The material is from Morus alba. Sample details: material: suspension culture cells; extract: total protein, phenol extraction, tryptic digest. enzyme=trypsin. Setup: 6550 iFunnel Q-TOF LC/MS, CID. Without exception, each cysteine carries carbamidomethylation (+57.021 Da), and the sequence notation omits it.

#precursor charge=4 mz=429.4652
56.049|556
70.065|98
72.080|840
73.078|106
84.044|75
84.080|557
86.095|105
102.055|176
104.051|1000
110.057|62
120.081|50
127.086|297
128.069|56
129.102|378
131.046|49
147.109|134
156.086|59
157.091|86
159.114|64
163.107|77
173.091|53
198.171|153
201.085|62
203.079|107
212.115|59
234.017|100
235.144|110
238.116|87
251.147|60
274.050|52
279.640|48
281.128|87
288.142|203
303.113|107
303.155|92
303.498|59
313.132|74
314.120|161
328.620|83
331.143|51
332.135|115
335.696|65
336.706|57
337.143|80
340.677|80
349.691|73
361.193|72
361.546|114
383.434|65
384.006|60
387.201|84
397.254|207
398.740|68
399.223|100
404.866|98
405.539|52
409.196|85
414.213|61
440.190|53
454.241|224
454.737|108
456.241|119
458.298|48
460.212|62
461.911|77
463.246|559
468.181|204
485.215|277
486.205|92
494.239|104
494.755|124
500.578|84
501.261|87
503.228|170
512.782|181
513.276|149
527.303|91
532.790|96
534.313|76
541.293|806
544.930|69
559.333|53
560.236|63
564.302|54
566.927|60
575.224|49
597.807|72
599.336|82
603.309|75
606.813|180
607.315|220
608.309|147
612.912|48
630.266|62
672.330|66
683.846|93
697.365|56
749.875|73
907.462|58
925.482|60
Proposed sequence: EAMK[Carbamyl]MGVEVYHHLK
ID confidence: 90%
Chemical formula: C75H119N21O21S2; Share of listed intensity explained: 53%; Backbone bonds with an ion: 10 of 13; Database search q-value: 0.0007; Precursor neutral mass: 1713.832 Da; Order not shown by the fragments: E1-A2, H12-K14
Assignments:
* 72.08 = Imm-V
* 84.04 = Imm-E-18
* 84.08 = Imm-K-17
* 86.10 = Imm-L/I
* 102.06 = a1
* 104.05 = Imm-M
* 129.10 = y1-18
* 173.09 = a2
* 201.09 = b2
* 314.12 = b3-18
* 337.14 = b6-18(2+)
* 340.68 = y5-17(2+)
* 361.19 = y9(3+)
* 397.25 = y3
* 454.24 = y7-18(2+)
* 454.74 = y7-17(2+)
* 460.21 = b8(2+)
* 461.91 = y11(3+)
* 463.25 = y7(2+)
* 485.22 = b4-18
* 486.21 = b4-17
* 503.23 = b4
* 512.78 = y8(2+)
* 534.31 = y4
* 541.29 = y9(2+)
* 597.81 = y10-18(2+)
* 606.81 = y10(2+)
* 607.32 = y10(2+)+i
* 683.85 = y11-17(2+)
* 697.37 = y5
* 907.46 = y7-18
* 925.48 = y7